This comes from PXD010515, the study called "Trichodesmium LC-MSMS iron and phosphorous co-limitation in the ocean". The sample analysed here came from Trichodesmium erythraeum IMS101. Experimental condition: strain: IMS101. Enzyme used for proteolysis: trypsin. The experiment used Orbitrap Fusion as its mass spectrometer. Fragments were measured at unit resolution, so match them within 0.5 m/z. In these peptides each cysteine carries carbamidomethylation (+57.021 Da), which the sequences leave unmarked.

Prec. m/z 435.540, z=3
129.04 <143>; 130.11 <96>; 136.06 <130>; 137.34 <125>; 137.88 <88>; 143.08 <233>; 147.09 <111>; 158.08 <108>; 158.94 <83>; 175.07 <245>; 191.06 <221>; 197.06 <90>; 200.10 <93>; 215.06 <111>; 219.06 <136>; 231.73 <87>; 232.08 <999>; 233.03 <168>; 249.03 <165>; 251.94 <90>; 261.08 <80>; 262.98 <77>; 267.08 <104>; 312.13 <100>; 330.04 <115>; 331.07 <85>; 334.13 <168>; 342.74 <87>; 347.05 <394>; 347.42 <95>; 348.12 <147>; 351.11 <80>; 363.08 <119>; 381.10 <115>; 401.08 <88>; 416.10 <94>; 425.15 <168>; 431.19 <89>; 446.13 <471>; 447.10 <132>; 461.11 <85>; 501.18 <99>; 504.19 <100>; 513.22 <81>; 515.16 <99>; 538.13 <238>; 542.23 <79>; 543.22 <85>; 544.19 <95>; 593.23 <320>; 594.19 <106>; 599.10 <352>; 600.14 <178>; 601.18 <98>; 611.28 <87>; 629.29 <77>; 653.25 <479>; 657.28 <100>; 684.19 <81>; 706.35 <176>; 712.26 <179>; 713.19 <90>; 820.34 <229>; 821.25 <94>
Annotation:
| m/z | ion |
|---|---|
| 175.07 | y1 +R |
| 232.08 | y2 +G |
| 347.05 | y3 +D |
| 446.13 | y4 +V |
| 593.23 | y5 +F |
| 706.35 | y6 +L |
| 820.34 | y7 +N |
| 544.19 | y9 2+ +EH |
| 219.06 | b2 +SM |
| 599.10 | b5 +EHN |
| 712.26 | b6 +L |
| 158.08 | y1-NH3 |
| 215.06 | y2-NH3 |
| 191.06 | a2 |
| 330.04 | b3-H2O or y3-NH3 |
| 447.10 | y4 iso1 |
| 594.19 | y5 iso1 |
| 600.14 | b5 iso1 |
| 713.19 | b6 iso1 |
| 821.25 | y7 iso1 |
Best candidate: SMEHNLFVDGR
Certainty: 99%
Modifications: none
Formula: C55H85N17O18S
Monoisotopic mass: 1303.5979 Da
Share of listed intensity explained: 48%
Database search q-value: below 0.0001
Protein match: UDP-glucose 6-dehydrogenase (Tery_2477, Q111Y8)
Position in protein: 441-451
Taxon: Trichodesmium erythraeum
Neutral mass: 1303.598 Da